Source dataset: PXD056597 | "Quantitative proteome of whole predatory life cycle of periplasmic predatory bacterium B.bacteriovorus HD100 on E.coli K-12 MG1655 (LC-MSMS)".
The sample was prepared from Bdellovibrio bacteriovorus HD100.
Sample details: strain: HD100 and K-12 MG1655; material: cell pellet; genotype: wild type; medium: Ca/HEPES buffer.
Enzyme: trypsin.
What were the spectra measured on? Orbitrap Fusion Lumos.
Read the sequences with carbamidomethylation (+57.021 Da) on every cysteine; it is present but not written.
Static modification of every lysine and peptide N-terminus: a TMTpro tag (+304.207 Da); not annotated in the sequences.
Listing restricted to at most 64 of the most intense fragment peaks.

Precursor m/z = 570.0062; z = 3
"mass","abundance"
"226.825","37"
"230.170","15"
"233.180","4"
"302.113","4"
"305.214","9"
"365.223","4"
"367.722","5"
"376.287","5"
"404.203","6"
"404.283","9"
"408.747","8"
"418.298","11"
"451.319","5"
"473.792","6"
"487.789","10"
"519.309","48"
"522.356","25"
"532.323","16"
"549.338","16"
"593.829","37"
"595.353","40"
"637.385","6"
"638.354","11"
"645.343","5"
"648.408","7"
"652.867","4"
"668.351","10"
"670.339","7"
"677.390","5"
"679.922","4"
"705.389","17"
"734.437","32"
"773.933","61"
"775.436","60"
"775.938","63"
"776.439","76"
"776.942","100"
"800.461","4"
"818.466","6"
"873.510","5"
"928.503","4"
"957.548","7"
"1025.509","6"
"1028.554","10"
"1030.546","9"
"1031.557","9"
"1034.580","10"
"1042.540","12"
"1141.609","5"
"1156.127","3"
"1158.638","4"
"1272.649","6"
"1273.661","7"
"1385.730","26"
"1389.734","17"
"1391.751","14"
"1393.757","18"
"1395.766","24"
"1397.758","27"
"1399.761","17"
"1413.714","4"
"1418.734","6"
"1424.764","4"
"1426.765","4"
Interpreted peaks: 451.319 y1, 522.356 y2, 637.385 y3, 734.437 y4, 367.722 y4++, 595.353 y7++, 652.867 y8++, 404.283 b1, 519.309 b2, 705.389 b3, 818.466 b4, 487.789 b5++, 593.829 b7++, 873.510 y5-NH3, 800.461 b4-H2O, 957.548 b5-NH3, 376.287 a1, 677.390 a3, 305.214 cleaved tag
Matches: {"VDWLRPDAK": 0.99}
Monoisotopic mass: 1706.9965 Da
Share of listed intensity explained: 26%
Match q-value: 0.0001
From protein: S-adenosylmethionine synthase (metK, Q6MPK2)
Protein positions: 158-166
Protein's organism: Bdellovibrio bacteriovorus
Observed mass: 1706.997 Da
Stretches of unproven order: none